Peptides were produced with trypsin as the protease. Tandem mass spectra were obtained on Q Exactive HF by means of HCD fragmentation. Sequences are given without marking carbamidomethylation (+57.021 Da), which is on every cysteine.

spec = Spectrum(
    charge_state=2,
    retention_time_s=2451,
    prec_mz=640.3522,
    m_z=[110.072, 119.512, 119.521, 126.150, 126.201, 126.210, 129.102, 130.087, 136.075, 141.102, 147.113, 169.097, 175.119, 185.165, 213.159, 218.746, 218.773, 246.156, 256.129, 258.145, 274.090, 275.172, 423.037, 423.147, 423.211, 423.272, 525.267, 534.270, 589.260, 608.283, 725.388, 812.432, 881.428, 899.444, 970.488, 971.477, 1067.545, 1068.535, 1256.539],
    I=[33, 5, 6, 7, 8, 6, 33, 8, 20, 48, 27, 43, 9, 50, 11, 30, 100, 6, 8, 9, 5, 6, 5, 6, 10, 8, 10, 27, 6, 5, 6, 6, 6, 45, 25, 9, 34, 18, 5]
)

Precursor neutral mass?
Using (m/z − 1.00728) × 2, the mass is 1278.690 Da.

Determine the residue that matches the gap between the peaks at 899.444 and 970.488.
Gap 71.044: alanine (A), residue mass 71.037.

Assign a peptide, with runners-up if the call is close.
VLPASSYSTVQK (0.90)

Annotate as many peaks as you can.
129.102 → y1-18
130.087 → y1-17
136.075 → Imm-Y
141.102 → int PA-28
147.113 → y1
169.097 → int PA
185.165 → a2
213.159 → b2
256.129 → int PAS
258.145 → y2-17
275.172 → y2
525.267 → y10-18^2
534.270 → y10^2
725.388 → y6
881.428 → y8-18
899.444 → y8
970.488 → y9
1067.545 → y10

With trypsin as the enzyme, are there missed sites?
None were missed.